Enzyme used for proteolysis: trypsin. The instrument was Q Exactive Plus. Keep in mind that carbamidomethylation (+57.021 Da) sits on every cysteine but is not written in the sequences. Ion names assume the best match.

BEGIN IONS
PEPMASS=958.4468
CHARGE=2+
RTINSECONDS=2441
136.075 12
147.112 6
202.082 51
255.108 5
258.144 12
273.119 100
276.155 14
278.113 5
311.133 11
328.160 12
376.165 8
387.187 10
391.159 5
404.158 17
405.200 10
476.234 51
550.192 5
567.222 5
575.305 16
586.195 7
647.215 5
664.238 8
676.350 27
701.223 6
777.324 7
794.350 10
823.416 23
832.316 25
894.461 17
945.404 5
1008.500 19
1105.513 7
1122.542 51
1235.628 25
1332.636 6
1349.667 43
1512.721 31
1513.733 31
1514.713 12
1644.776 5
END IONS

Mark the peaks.
136.08 (Y immonium), 147.11 (y1+), 202.08 (b2+), 255.11 (b3-H2O+), 258.14 (y2-H2O+), 273.12 (b3+), 276.16 (y2+), 278.11 (internal YN), 376.17 (a4+), 387.19 (y3-H2O+), 404.16 (b4+), 405.20 (y3+), 476.23 (y4+), 550.19 (b5-NH3+), 567.22 (b5+), 575.31 (y5+), 664.24 (b6-NH3+), 676.35 (y6+), 777.32 (b7-NH3+), 794.35 (b7+), 823.42 (y7+), 894.46 (y8+), 1008.50 (y9+), 1105.51 (y10-NH3+), 1122.54 (y10+), 1235.63 (y11+), 1332.64 (y12-NH3+), 1349.67 (y12+), 1512.72 (y13+), 1513.73 (y13+ isotope)

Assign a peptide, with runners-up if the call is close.
1. SNAMYNLNNAFTVAEEK, 0.99

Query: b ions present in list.
b2, b3, b4, b5 and b7.